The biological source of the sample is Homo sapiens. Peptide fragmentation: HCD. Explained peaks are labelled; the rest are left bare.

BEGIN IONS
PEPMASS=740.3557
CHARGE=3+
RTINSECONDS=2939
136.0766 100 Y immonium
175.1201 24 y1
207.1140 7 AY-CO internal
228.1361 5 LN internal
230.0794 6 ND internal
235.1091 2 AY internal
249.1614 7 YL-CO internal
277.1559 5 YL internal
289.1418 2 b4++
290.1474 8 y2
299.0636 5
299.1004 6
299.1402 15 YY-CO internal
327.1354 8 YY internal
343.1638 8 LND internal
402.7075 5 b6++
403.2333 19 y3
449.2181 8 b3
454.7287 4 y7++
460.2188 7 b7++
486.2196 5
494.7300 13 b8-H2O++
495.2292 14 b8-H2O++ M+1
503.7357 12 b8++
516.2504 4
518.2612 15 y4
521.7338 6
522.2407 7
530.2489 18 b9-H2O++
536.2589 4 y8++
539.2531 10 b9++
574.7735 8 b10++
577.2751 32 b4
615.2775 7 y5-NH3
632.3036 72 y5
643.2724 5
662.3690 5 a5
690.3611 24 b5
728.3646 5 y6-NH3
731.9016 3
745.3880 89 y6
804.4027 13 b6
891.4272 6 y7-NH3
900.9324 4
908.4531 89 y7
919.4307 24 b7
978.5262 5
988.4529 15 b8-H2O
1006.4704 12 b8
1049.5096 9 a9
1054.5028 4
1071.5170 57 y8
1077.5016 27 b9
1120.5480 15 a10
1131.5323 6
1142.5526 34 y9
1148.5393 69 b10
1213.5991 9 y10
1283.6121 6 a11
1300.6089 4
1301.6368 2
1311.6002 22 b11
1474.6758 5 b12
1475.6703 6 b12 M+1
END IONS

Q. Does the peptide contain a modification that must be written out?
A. Modifications to report: none.

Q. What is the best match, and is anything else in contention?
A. REYQLNDSAAYYLNDLDR, probability 99%

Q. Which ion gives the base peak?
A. The ion at m/z 136.0766 is Y immonium, corresponding to the immonium ion of tyrosine.

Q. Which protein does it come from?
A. Guanine nucleotide-binding protein G(i) subunit alpha-1 (GNAI1, P63096), residues 144 to 161.